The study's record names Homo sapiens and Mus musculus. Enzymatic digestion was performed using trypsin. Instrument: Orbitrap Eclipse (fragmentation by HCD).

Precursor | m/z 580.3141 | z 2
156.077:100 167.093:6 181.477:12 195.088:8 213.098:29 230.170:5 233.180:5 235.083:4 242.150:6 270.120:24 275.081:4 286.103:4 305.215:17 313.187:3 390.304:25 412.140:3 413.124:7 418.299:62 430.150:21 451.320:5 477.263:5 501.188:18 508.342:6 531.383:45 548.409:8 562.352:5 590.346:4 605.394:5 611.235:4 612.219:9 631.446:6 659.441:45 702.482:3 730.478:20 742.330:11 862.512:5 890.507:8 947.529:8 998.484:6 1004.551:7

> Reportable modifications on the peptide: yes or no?
Yes, it bears a TMTpro tag on the N-terminus and carbamidomethylation on C5.

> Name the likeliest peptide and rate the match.
[+304.2071]-ILQAC[+57.0215]GGH 99%

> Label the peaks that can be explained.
[(156.077, "y1"), (213.098, "y2"), (270.120, "y3"), (430.150, "y4"), (501.188, "y5"), (742.330, "y7"), (418.299, "b1"), (531.383, "b2"), (659.441, "b3"), (730.478, "b4"), (890.507, "b5"), (947.529, "b6"), (1004.551, "b7"), (195.088, "y2-18"), (412.140, "y4-18"), (612.219, "y6-17"), (390.304, "a1"), (631.446, "a3"), (702.482, "a4"), (862.512, "a5"), (242.150, "LQ internal"), (275.081, "C[+57.0215]GG internal"), (313.187, "LQA internal"), (305.215, "intact tag")]